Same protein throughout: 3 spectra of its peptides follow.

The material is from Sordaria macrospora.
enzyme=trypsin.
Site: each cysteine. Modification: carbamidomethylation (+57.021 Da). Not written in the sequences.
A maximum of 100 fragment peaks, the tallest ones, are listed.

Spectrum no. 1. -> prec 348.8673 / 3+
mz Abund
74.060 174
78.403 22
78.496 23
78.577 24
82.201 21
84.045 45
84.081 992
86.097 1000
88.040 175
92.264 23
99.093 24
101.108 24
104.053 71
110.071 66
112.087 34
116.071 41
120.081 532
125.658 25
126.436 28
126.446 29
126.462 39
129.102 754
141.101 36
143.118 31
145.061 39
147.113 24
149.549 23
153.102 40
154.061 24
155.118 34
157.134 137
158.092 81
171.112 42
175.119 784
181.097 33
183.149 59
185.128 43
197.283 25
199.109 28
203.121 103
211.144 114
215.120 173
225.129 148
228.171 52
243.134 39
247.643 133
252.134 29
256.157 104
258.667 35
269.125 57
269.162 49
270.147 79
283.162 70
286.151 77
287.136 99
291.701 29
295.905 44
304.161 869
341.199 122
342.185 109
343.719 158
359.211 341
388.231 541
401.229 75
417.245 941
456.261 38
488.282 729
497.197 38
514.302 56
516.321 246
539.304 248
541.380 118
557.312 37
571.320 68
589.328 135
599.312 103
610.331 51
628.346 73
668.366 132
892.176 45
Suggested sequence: KVMPTAIER (0.99)
Ions assigned:
mz,ion
175.119,y1
304.161,y2
417.245,y3
488.282,y4
589.328,y5
228.171,b2
359.211,b3
456.261,b4
557.312,b5
628.346,b6
158.092,y1-NH3
286.151,y2-H2O
287.136,y2-NH3
571.320,y5-H2O
668.366,y6-H2O
211.144,b2-NH3
341.199,b3-H2O
342.185,b3-NH3
539.304,b5-H2O
610.331,b6-H2O
101.108,a1
157.134,int. AI-CO
171.112,int. PT-CO
181.097,int. PT-H2O
185.128,int. AI
199.109,int. PT
243.134,int. IE
252.134,int. PTA-H2O
270.147,int. PTA
74.060,immonium T
84.045,immonium E-H2O
84.081,immonium K-NH3
86.097,immonium L/I
104.053,immonium M
112.087,immonium R-NH3

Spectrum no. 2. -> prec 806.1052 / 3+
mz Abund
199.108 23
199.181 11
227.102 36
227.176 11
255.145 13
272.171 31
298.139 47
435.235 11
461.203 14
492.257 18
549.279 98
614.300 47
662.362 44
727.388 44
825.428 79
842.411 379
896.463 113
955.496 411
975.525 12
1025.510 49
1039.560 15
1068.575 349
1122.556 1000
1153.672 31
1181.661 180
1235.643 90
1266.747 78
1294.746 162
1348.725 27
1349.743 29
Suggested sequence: RAASNNIDILLLPEAYLGGYPR (0.99)
Ions assigned:
mz,ion
272.171,y2
435.235,y3
492.257,y4
549.279,y5
662.362,y6
825.428,y7
896.463,y8
1025.510,y9
1122.556,y10
1235.643,y11
1348.725,y12
614.300,b6
727.388,b7
842.411,b8
955.496,b9
1068.575,b10
1181.661,b11
1294.746,b12
255.145,y2-NH3
1153.672,a11
1266.747,a12
199.108,int. PE-CO
199.181,int. IL-CO
227.102,int. PE
227.176,int. IL
298.139,int. PEA
461.203,int. PEAY

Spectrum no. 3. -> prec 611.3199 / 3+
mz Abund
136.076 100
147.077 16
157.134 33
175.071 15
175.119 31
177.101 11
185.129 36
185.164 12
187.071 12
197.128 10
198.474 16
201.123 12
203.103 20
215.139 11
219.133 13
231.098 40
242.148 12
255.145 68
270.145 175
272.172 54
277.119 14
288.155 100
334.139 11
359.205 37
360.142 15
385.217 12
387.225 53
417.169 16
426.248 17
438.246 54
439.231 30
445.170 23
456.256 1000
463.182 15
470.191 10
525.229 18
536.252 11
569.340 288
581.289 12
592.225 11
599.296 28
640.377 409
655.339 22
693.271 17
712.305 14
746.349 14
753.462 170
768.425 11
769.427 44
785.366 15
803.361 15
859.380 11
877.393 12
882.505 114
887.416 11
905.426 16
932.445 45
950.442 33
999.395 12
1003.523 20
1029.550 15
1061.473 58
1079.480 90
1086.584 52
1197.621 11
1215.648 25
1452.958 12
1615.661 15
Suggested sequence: SSLVTEEGFEIALPSPR (0.99)
Ions assigned:
mz,ion
175.119,y1
272.172,y2
359.205,y3
456.256,y4
569.340,y5
640.377,y6
753.462,y7
882.505,y8
1086.584,y10
1215.648,y11
175.071,b2
288.155,b3
387.225,b4
746.349,b7
950.442,b9
1079.480,b10
255.145,y2-NH3
438.246,y4-H2O
439.231,y4-NH3
1197.621,y11-H2O
270.145,b3-H2O
785.366,b8-H2O
932.445,b9-H2O
1061.473,b10-H2O
147.077,a2
157.134,int. IA-CO
185.129,int. IA
187.071,int. EG
201.123,int. SL
203.103,int. TE-CO
231.098,int. TE
277.119,int. FE
334.139,int. EGF
360.142,int. TEE
463.182,int. EEGF

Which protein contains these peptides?
CN hydrolase domain-containing protein (SMACR_04139, A0A8S8ZP07).

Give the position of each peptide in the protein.
RAASNNIDILLLPEAYLGGYPR (32-53), KVMPTAIER (175-183), SSLVTEEGFEIALPSPR (309-325).

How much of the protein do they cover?
48/490 residues (10%).